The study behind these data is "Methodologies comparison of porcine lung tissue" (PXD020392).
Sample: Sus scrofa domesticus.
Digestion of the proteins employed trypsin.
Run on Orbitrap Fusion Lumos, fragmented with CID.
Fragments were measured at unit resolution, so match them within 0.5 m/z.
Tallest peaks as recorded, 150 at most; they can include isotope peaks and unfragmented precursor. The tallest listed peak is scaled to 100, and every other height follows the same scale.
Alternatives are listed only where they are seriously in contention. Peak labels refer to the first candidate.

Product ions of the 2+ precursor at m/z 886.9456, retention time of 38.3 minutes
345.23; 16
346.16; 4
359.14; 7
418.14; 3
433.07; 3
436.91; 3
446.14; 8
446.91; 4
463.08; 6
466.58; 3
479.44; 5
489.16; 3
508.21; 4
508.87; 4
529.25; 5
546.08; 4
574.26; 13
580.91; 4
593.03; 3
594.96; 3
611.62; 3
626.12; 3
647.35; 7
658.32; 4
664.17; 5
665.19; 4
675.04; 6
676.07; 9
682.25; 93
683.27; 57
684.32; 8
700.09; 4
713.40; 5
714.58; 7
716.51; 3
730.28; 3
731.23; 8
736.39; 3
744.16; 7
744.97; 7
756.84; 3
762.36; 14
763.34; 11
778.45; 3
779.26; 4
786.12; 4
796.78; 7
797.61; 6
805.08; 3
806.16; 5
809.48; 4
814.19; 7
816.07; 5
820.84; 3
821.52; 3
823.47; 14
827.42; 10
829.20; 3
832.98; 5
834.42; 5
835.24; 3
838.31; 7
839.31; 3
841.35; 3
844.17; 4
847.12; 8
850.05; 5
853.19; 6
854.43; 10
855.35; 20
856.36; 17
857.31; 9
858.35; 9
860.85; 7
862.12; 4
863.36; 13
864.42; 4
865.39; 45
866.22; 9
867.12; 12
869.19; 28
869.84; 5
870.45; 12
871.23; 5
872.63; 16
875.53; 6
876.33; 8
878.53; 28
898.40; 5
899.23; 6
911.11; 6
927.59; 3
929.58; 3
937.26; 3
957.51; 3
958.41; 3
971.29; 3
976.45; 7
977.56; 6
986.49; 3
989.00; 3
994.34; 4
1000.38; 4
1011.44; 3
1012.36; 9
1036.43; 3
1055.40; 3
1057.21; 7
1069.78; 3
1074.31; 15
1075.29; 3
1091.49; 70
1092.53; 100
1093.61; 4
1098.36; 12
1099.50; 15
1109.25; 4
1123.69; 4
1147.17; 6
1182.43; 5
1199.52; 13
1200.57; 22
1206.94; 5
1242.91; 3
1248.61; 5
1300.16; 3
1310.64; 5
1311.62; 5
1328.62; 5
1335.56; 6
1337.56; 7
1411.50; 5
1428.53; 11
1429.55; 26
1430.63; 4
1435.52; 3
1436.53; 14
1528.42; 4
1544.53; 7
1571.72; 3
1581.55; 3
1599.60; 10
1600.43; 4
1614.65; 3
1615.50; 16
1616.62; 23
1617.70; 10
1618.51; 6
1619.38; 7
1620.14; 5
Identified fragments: 508.21 -> y4 | 682.25 -> y6 +SS | 898.40 -> y8 +TD | 1011.44 -> y9 +I | 1098.36 -> y10 +S | 1199.52 -> y11 +T | 1428.53 -> y13 +TQ | 345.23 -> b1 +(+229.16)-D | 446.14 -> b2 +T | 574.26 -> b3 +Q | 762.36 -> b5 +TS | 976.45 -> b7 +IT | 1091.49 -> b8 +D | 658.32 -> b4-NH3 | 858.35 -> b6-NH3 | 1248.61 -> b10-NH3 | 418.14 -> a2 | 647.35 -> a4
Candidate: (+229.16)-DTQTSITDSSAVYR
Conf.: 99%
Mods: a TMT 6/10/11-plex tag on the N-terminus
Calculated mass: 1771.8791 Da
Mass error: -1.4 ppm
Share of listed intensity explained: 22%
Bonds covered: 9 of 13
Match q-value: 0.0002
Precursor neutral mass: 1771.877 Da